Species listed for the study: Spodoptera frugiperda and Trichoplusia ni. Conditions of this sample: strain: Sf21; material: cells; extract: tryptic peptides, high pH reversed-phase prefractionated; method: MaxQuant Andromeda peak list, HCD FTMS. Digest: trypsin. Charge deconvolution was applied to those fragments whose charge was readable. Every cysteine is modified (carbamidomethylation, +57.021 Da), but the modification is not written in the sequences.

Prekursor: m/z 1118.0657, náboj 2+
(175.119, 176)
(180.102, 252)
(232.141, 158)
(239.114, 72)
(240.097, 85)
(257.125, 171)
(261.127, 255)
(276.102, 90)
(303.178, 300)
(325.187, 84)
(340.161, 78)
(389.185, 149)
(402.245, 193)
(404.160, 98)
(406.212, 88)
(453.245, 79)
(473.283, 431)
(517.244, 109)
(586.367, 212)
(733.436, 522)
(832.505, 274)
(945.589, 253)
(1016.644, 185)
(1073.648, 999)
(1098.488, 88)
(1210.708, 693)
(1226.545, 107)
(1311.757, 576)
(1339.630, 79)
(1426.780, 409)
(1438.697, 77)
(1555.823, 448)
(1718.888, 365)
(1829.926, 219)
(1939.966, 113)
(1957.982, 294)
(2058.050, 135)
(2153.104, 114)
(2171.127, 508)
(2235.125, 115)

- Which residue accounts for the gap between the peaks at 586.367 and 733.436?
  The peaks are 147.069 apart, matching phenylalanine (F) with residue mass 147.068.

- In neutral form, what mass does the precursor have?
  Neutral mass: 2234.117 Da; formula: (m/z − 1.00728) × 2.

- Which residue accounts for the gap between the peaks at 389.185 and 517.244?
  A gap of 128.059 fits glutamine (Q), residue mass 128.059.

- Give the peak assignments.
  1073.65  y(11)
1210.71  y(12)
1311.76  y(13)
733.44  y(7)
1555.82  y(15)
473.28  y(5)
1426.78  y(14)
1718.89  y(16)
303.18  y(3)
1957.98  y(18)-NH3
832.51  y(8)
261.13  b(2)
945.59  y(9)
1829.93  y(17)-NH3
586.37  y(6)
402.25  y(4)
175.12  y(1)
257.13  internal-QQ
232.14  y(2)
389.19  b(3)
2058.05  y(19)-CH4SO
2235.13  prec
517.24  b(4)
1226.55  b(11)-CH4SO
404.16  internal-M[Oxidation]QQ
276.10  internal-M[Oxidation]Q
1098.49  b(9)-CH4SO
325.19  b(3)-CH4SO
1339.63  b(12)-CH4SO
453.25  b(4)-CH4SO
1438.70  b(13)-CH4SO
239.11  internal-TH

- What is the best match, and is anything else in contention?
  IM[Oxidation]QQYEDTHGALVFIAVAGR
Probability: 99%